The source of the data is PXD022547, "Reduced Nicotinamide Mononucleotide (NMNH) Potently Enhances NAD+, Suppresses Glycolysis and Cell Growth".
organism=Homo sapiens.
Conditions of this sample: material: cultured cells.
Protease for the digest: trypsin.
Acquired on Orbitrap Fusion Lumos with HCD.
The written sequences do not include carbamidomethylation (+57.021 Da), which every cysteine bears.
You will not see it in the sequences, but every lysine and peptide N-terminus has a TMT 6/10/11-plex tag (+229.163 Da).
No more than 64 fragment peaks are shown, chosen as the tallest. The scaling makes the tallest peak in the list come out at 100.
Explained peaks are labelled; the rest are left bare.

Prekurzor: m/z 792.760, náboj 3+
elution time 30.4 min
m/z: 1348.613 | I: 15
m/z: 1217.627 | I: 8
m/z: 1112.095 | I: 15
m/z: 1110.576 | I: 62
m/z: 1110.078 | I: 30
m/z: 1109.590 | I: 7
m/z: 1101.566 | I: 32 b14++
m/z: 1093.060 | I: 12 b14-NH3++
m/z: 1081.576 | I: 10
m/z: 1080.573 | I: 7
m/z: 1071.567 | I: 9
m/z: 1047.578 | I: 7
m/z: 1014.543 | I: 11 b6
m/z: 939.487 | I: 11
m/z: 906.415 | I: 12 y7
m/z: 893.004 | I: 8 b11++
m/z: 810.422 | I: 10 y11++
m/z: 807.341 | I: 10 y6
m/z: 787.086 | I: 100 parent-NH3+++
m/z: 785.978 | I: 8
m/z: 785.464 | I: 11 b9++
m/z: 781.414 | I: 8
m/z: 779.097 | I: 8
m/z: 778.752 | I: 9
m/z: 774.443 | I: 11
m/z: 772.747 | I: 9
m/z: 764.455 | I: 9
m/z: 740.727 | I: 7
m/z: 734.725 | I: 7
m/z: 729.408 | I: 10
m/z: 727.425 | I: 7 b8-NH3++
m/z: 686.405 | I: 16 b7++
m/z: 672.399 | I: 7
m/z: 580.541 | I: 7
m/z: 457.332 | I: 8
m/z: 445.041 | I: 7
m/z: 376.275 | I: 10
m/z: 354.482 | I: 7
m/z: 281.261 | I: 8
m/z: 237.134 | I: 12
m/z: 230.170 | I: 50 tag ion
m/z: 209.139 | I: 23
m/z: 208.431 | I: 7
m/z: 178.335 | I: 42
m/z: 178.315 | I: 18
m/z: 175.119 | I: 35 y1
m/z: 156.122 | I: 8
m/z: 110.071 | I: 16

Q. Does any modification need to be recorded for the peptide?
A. Nope.

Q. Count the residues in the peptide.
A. Its length is 15 residues.

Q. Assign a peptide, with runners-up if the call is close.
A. LREEQEKVVTNCQER [99%]

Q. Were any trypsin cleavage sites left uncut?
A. Number missed: 2, directly after R2 and K7.

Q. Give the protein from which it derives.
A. Unconventional prefoldin RPB5 interactor 1 (URI1, O94763), residues 33 to 47.

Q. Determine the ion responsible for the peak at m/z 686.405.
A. m/z 686.405 corresponds to b7++, i.e. the first 7 residues (LREEQEK), charge 2+.

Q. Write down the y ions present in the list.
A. y1, y6, y7 and y11.